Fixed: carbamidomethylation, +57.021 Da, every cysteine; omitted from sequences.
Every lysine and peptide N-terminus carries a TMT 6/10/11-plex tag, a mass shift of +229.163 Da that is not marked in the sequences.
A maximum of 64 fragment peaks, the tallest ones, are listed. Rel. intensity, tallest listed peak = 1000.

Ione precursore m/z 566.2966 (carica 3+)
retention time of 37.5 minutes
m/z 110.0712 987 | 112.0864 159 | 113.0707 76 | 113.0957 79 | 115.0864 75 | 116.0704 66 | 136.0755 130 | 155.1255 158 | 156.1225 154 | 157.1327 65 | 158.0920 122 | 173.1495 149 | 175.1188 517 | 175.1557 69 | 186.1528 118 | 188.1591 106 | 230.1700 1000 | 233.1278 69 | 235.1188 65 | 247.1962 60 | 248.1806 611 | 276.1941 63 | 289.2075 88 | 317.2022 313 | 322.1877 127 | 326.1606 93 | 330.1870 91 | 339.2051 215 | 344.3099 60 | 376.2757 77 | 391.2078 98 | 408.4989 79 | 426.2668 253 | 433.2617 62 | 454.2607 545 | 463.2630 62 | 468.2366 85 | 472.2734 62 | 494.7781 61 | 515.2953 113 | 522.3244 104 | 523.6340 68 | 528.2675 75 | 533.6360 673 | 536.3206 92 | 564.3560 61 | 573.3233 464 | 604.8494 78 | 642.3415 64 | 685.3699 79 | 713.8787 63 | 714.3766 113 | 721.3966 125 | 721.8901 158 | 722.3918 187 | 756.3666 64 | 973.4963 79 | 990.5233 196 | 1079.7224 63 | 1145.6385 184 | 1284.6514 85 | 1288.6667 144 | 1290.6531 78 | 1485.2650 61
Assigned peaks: 175.1188: y1 +R, 322.1877: y2 +F, 317.2022: b1 +S, 454.2607: b2 +H, 714.3766: b4 +PY, 536.3206: b5++ +K, 604.8494: b6++ +H, 158.0920: y1-NH3, 391.2078: y3-H3PO4, 528.2675: y4-H3PO4, 1145.6385: y7-H3PO4, 573.3233: y7-H3PO4++, 289.2075: a1, 426.2668: a2, 533.6360: parent-H3PO4+++, 235.1188: int HP, 110.0712: Imm-H, 112.0864: Imm-R-NH3, 136.0755: Imm-Y, 230.1700: intact tag
Ranking:
- SHPYKHS[+79.9663]FR, high, 99%
Precursor mass error: +1.6 ppm; Bond coverage: 7 of 8; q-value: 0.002; Protein match: Protein POLR1D, isoform 2 (POLR1D, P0DPB5); Residues: 88-96; Neutral mass: 1695.868 Da; Order not shown by the fragments: P3-Y4

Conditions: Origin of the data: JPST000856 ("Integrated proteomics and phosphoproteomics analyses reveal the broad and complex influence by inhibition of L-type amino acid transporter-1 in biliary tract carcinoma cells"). The origin of the sample is Homo sapiens. Sample conditions: strain: HuCCT1; material: biliary tract cancer cells; extract: IMAC phosphopeptide enrichment. The proteins underwent trypsin digestion. Data were collected on Q Exactive.